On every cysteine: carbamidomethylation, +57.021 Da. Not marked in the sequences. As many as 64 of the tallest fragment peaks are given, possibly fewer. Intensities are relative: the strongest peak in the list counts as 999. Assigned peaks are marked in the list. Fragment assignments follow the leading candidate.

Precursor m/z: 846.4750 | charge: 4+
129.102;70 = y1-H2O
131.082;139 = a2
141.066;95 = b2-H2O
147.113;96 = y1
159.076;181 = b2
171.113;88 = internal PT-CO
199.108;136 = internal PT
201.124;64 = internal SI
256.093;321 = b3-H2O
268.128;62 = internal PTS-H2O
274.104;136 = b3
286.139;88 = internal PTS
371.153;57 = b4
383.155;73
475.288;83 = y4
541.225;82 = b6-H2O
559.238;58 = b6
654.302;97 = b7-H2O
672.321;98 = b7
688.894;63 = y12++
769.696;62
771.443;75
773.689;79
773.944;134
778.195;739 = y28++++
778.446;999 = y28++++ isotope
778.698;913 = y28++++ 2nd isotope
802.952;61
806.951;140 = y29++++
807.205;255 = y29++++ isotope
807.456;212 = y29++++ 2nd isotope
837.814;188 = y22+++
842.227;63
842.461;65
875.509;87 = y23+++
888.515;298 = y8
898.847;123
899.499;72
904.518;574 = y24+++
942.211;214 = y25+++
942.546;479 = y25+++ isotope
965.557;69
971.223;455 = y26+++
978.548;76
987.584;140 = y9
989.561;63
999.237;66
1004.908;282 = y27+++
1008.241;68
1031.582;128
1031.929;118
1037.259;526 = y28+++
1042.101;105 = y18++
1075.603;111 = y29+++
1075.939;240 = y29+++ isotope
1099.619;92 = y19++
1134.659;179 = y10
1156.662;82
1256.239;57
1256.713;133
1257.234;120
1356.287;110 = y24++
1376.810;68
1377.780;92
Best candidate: ASDPTSISLSLLDKHSQIINKFVNSVINTLK (prob. 99%)
Chemical formula: C150H252N40O48
Monoisotopic mass: 3381.8508 Da
Mass error: +5.9 ppm
Bond coverage: 16 of 30
Source protein: BPI fold-containing family A member 2 (BPIFA2, Q96DR5)
Residues: 175-205
Order taken from the database: A1-S2, S10-L12, K14-I19, N20-K21, N24-I27, N28-L30

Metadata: Species: Homo sapiens. Fragmentation used: HCD.